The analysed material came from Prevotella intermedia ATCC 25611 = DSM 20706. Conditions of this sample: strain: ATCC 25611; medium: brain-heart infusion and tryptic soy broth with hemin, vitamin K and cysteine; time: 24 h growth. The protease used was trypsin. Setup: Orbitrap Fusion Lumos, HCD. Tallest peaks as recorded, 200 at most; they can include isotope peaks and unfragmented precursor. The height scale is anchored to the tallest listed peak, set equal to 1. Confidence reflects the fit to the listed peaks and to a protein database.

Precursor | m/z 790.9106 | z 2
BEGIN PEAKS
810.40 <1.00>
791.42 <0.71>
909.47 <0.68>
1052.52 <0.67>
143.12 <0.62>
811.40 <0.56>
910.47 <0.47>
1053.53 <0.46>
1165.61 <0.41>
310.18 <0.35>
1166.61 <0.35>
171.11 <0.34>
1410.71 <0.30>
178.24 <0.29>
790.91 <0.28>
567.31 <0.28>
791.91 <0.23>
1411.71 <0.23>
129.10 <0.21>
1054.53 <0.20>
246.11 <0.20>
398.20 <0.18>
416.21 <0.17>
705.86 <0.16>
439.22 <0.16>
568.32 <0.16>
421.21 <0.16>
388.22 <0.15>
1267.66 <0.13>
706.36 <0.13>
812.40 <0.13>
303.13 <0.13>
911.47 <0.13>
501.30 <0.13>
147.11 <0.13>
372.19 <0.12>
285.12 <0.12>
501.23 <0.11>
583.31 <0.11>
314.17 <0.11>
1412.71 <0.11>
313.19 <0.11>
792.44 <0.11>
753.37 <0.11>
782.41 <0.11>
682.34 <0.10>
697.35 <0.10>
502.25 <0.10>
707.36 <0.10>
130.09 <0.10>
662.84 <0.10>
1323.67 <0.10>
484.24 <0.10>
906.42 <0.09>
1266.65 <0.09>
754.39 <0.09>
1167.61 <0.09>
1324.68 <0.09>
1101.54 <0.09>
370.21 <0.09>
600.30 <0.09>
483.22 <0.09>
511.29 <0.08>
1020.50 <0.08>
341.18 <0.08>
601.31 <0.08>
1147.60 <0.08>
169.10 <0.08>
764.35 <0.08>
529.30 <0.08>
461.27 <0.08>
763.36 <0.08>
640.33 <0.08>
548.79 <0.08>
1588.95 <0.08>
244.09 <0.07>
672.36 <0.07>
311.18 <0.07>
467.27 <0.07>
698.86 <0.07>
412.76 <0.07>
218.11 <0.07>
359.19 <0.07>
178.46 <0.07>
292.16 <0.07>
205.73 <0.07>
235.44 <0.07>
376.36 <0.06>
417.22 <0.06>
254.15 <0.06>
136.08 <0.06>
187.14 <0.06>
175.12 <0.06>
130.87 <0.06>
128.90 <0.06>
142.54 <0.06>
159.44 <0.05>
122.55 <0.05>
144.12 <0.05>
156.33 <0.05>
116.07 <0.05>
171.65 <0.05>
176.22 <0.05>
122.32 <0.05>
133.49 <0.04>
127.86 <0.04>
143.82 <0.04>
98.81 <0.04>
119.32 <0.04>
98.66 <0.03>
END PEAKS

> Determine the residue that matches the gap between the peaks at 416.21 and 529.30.
gap=113.09; residue=leucine or isoleucine (L/I); residue mass=113.08

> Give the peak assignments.
- 147.11: y(1) +K
- 310.18: y(2) +Y
- 439.22: y(3) +E
- 567.31: y(4) +K
- 682.34: y(5) +D
- 753.37: y(6) +A
- 810.40: y(7) +G
- 909.47: y(8) +V
- 1052.52: y(9) +E[+14.0157]
- 1165.61: y(10) +L
- 583.31: y(10)(2+)
- 1266.65: y(11) +T
- 1323.67: y(12) +G
- 1410.71: y(13) +S
- 705.86: y(13)(2+)
- 171.11: b(2) +GI
- 416.21: b(5) +SGT
- 529.30: b(6) +L
- 672.36: b(7) +E[+14.0157]
- 129.10: y(1)-H2O
- 130.09: y(1)-NH3
- 292.16: y(2)-H2O
- 421.21: y(3)-H2O
- 1147.60: y(10)-H2O
- 398.20: b(5)-H2O
- 511.29: b(6)-H2O
- 143.12: a(2)
- 388.22: a(5)
- 501.30: a(6)
- 782.41: prec-NH3(2+)
- 790.91: prec(2+)
- 244.09: internal GAD
- 246.11: internal SGT
- 359.19: internal ISGT
- 372.19: internal GADK
- 136.08: imm Y
- 144.12: a(2) isotope
- 311.18: y(2) isotope
- 417.22: b(5) isotope
- 568.32: y(4) isotope
- 706.36: y(13)(2+) isotope
- 811.40: y(7) isotope
- 812.40: y(7) 2nd isotope
- 910.47: y(8) isotope
- 911.47: y(8) 2nd isotope
- 1053.53: y(9) isotope
- 1054.53: y(9) 2nd isotope
- 1166.61: y(10) isotope
- 1167.61: y(10) 2nd isotope
- 1267.66: y(11) isotope
- 1324.68: y(12) isotope
- 1411.71: y(13) isotope
- 1412.71: y(13) 2nd isotope

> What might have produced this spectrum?
GISGTLE[+14.0157]VGADKEYK [strong, 90%]

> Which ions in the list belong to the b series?
b2, b5, b6 and b7.

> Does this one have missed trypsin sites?
1, C-terminal to K12.